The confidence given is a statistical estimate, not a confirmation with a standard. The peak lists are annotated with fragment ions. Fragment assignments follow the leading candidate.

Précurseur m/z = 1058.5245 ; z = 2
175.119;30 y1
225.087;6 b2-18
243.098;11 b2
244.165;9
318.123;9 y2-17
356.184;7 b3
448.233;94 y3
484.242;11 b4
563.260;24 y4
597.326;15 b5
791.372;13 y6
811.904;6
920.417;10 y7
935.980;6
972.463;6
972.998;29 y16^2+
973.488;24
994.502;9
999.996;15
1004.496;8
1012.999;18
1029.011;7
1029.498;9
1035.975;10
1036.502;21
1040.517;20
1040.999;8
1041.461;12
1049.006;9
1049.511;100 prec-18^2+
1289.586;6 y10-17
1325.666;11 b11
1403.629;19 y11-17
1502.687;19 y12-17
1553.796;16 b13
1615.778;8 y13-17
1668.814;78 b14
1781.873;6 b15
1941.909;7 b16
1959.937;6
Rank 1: [+42.0106]-EAIQLVNTREEVEDLC[+57.0215]R
P(correct): 90%
Lower-ranked matches: none found
Modifications: acetylation on the N-terminus and carbamidomethylation on C16
Precursor error: +3.7 ppm
Protein: Delta-1-pyrroline-5-carboxylate synthase (Aldh18a1, Q9Z110)
Location: 531-547
Measured neutral mass: 2115.034 Da

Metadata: Sample organism: Mus musculus. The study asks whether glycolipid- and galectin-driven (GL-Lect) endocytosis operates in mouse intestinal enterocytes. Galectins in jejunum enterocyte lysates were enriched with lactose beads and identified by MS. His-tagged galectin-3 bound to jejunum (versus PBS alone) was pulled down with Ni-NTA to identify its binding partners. The sample: strain: C57BL/6; material: jejunum enterocytes. The peptides come from proteins digested with trypsin. Peptide fragmentation: HCD.